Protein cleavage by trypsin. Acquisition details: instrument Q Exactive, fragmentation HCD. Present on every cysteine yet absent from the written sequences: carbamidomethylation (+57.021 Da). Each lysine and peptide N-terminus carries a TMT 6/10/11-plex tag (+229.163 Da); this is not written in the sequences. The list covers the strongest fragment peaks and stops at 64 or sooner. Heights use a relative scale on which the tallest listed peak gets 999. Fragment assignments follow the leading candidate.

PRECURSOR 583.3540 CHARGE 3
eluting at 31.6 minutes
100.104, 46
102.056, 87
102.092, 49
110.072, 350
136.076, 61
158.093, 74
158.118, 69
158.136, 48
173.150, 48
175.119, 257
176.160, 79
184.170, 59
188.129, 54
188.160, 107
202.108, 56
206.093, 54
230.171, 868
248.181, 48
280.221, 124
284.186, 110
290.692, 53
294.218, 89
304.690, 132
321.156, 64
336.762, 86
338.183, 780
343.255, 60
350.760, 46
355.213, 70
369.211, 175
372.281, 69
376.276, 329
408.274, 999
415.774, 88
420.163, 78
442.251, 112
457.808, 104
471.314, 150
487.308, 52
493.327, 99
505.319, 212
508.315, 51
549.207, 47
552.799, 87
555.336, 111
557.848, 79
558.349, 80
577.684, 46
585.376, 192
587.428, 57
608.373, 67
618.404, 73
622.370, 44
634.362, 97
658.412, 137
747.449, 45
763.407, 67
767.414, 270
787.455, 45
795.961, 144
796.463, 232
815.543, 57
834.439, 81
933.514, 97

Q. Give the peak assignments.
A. 376.28 = y1, 505.32 = y2, 634.36 = y3, 763.41 = y4, 834.44 = y5, 933.51 = y6, 587.43 = b1, 294.22 = b1++, 350.76 = b2++, 815.54 = b3, 408.27 = b3++, 457.81 = b4++, 493.33 = b5++, 557.85 = b6++, 622.37 = b7++, 487.31 = y2-H2O, 102.06 = immonium E, 230.17 = tag ion, 558.35 = b6++ M+1

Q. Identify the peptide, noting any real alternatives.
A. {"KIDVAEEEK": "99%"}

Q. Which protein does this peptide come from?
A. Troponin I, fast skeletal muscle (Tnni2, P13412), residues 71 to 79.